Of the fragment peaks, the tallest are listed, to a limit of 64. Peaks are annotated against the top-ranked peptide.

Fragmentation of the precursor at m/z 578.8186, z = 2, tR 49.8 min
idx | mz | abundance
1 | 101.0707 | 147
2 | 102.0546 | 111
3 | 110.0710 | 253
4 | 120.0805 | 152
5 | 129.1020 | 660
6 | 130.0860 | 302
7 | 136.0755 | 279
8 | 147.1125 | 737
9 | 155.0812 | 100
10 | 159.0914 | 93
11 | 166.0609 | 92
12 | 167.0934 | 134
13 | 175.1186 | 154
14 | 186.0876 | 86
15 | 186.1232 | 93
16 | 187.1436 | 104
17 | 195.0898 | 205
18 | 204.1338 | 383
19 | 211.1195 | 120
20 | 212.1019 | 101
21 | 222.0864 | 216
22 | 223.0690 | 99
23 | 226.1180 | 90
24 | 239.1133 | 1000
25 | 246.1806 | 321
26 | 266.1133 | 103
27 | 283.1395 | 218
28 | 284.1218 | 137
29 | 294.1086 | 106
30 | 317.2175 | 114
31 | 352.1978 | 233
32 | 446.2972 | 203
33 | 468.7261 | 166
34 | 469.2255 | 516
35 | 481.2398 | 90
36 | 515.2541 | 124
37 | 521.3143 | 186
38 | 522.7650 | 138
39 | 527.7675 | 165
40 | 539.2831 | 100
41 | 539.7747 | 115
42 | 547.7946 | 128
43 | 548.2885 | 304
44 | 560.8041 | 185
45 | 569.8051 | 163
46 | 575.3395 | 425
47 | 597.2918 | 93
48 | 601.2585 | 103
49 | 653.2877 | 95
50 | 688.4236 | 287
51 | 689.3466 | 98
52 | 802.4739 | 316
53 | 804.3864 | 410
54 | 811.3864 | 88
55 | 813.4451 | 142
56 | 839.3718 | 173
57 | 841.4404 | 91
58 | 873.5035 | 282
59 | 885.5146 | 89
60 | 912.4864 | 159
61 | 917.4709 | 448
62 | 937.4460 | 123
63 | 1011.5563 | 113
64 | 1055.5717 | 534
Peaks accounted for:
ion	m/z
y1	147.1125
y2	246.1806
y4	446.2972
y5	575.3395
y6	688.4236
y7	802.4739
y8	873.5035
y10	1055.5717
b3	284.1218
y1-H2O	129.1020
y1-NH3	130.0860
b3-H2O	266.1133
precursor-H2O++	569.8051
immonium E	102.0546
Peptide candidates:
1. TQ[-17.0265]AANIETVVK, probability 0.30

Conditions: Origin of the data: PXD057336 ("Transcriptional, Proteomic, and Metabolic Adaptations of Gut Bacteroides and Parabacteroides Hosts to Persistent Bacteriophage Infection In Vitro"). Digestion of the proteins employed trypsin. Recorded with HCD fragmentation (instrument: Orbitrap Exploris 480).